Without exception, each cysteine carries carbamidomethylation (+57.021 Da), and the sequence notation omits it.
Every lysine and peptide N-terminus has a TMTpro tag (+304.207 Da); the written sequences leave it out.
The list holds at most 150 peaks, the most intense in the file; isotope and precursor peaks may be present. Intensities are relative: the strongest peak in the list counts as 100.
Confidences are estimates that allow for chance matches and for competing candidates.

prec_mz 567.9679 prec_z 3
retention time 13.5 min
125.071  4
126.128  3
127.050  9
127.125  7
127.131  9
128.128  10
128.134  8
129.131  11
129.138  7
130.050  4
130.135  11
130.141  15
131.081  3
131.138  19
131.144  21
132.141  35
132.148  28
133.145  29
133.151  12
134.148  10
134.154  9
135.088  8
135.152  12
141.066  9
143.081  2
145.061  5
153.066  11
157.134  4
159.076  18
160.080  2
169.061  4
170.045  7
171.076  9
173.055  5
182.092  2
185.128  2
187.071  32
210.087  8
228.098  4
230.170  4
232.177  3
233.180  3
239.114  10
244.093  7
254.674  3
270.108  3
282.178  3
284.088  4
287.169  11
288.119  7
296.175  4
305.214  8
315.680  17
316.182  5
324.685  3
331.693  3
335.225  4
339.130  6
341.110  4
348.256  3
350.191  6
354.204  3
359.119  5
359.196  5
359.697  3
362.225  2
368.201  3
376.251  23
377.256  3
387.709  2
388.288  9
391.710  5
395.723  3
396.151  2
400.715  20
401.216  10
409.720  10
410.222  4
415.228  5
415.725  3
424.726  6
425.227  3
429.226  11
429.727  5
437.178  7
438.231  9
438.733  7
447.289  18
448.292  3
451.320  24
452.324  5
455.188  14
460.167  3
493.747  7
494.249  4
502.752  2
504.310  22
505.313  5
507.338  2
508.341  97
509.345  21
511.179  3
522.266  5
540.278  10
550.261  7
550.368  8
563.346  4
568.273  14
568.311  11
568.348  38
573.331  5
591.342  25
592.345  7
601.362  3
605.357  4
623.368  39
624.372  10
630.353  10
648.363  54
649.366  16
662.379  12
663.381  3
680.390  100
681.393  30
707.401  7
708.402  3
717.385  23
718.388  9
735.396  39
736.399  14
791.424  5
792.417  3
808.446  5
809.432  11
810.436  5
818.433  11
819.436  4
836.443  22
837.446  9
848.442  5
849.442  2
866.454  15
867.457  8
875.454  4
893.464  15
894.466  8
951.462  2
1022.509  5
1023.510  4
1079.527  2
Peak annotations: 451.320 y1; 508.341 y2; 254.674 y2++; 623.368 y3; 680.390 y4; 809.432 y5; 866.454 y6; 376.251 b1; 447.289 b2; 504.310 b3; 591.342 b4; 648.363 b5; 735.396 b6; 836.443 b7; 893.464 b8; 1022.509 b9; 1079.527 b10; 605.357 y3-H2O; 662.379 y4-H2O; 331.693 y4-H2O++; 791.424 y5-H2O; 848.442 y6-H2O; 424.726 y6-H2O++; 573.331 b4-H2O; 630.353 b5-H2O; 717.385 b6-H2O; 818.433 b7-H2O; 875.454 b8-H2O; 348.256 a1; 563.346 a4; 707.401 a6; 808.446 a7; 127.050 int(GS-H2O); 131.081 int(TG-CO); 141.066 int(TG-H2O); 145.061 int(GS); 159.076 int(TG); 169.061 int(GE-H2O); 173.055 int(GD); 187.071 int(GE); 244.093 int(GEG); 270.108 int(TGE-H2O); 288.119 int(TGE); 359.119 int(GEGD); 305.214 intact tag; 126.128 reporter ion; 127.125 reporter ion; 127.131 reporter ion; 128.128 reporter ion; 128.134 reporter ion; 129.131 reporter ion; 129.138 reporter ion; 130.135 reporter ion; 130.141 reporter ion; 131.138 reporter ion; 131.144 reporter ion; 132.141 reporter ion; 132.148 reporter ion; 133.145 reporter ion; 133.151 reporter ion; 134.148 reporter ion; 134.154 reporter ion; 135.152 reporter ion; 160.080 int(TG) isotope; 377.256 b1 isotope; 425.227 y6-H2O++ isotope; 448.292 b2 isotope; 452.324 y1 isotope; 505.313 b3 isotope; 509.345 y2 isotope; 592.345 b4 isotope; 624.372 y3 isotope; 649.366 b5 isotope; 663.381 y4-H2O isotope; 681.393 y4 isotope; 708.402 a6 isotope; 718.388 b6-H2O isotope; 736.399 b6 isotope; 810.436 y5 isotope; 819.436 b7-H2O isotope; 837.446 b7 isotope; 849.442 y6-H2O isotope; 867.457 y6 isotope; 894.466 b8 isotope; 1023.510 b9 isotope
Candidate peptides:
  AAGSGSTGEGDGK	very high
Modified residues: only the fixed ones
Formula: C57[13C]14H118N16[15N]4O27
Calculated monoisotopic mass: 1700.8826 Da
Bonds covered: 12 of 12
Source protein: 26S proteasome non-ATPase regulatory subunit 3 (Psmd3, P14685)
Protein's organism: Mus musculus
Peptide ends: one end was not made by the enzyme
Residues the ladder does not order: none

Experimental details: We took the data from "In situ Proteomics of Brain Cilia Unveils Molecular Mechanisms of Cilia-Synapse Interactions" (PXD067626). The origin of the sample is Mus musculus. Experimental condition: extract: streptavidin-enriched biotinylated proteins; fraction: fraction 3. The proteins were cleaved with trypsin. Fragmentation was carried out by HCD.